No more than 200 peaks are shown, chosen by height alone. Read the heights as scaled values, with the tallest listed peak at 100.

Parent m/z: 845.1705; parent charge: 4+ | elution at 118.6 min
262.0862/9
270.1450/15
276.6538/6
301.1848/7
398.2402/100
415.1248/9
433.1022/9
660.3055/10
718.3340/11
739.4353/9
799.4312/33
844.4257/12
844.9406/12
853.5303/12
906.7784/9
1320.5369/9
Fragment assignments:
m/z 301.1848: y3 +PGK
m/z 398.2402: y4 +P
m/z 739.4353: y7 +LLD
m/z 262.0862: b2 +C[Carbamidomethyl]T
Putative IDs:
  C[Carbamidomethyl]TPPIEASQC[Carbamidomethyl]HEAVLTDNFNQLLLLDPPGK - 0.60
Observed mass: 3376.653 Da

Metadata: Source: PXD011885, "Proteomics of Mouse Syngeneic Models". The sample was taken from Mus musculus. Conditions of this sample: strain: 4T1; tumor type: breast cancer; extract: membrane-enriched fraction. Digestion protease: trypsin. Mass spectrometer Q Exactive, fragmentation HCD.